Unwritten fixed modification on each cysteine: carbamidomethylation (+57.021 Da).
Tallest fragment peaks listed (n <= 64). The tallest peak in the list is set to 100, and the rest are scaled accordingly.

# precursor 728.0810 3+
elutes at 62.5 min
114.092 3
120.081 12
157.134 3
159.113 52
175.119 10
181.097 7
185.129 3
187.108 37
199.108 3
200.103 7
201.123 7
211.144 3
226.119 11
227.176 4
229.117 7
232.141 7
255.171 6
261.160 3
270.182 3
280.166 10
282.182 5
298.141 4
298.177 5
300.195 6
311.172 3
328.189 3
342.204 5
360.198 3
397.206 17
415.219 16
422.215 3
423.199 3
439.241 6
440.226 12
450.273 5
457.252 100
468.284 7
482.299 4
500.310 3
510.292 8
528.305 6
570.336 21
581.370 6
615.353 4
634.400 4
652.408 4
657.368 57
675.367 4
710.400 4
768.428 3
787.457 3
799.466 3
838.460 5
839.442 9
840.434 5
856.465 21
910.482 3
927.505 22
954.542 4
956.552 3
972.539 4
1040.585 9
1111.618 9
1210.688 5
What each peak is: 175.119 (y1 +R), 232.141 (y2 +G), 360.198 (y3 +Q), 457.252 (y4 +P), 570.336 (y5 +L), 657.368 (y6 +S), 856.465 (y8 +QA), 927.505 (y9 +A), 1040.585 (y10 +L), 1111.618 (y11 +A), 1210.688 (y12 +V), 187.108 (b2 +SV), 300.195 (b3 +L), 415.219 (b4 +D), 528.305 (b5 +I), 675.367 (b6 +F), 972.539 (b9 +PTV), 439.241 (y4-18), 440.226 (y4-17), 710.400 (y7-18), 838.460 (y8-18), 839.442 (y8-17), 910.482 (y9-17), 282.182 (b3-18), 397.206 (b4-18), 510.292 (b5-18), 159.113 (a2), 500.310 (a5), 157.134 (internal AL-28), 181.097 (internal PT-18), 185.129 (internal AL), 199.108 (internal PT), 200.103 (internal AQ), 201.123 (internal TV), 211.144 (internal LP), 226.119 (internal PQ), 229.117 (internal LD), 261.160 (internal IF), 270.182 (internal VVA), 280.166 (internal PTV-18), 298.177 (internal PTV), 328.189 (internal VLD), 342.204 (internal LDI), 468.284 (internal PTVVA), 581.370 (internal PTVVAL), 120.081 (immonium F)
Potential peptides:
- SVLDIFPTVVALAQASLPQGR | 99%
Calculated mass: 2181.2158 Da; Precursor mass error: +2.5 ppm; Source protein: Arylsulfatase G (ARSG, Q96EG1); Taxon: Homo sapiens; Neutral mass: 2181.221 Da

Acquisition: The analysed material came from Homo sapiens. MS2 fragmentation method: HCD.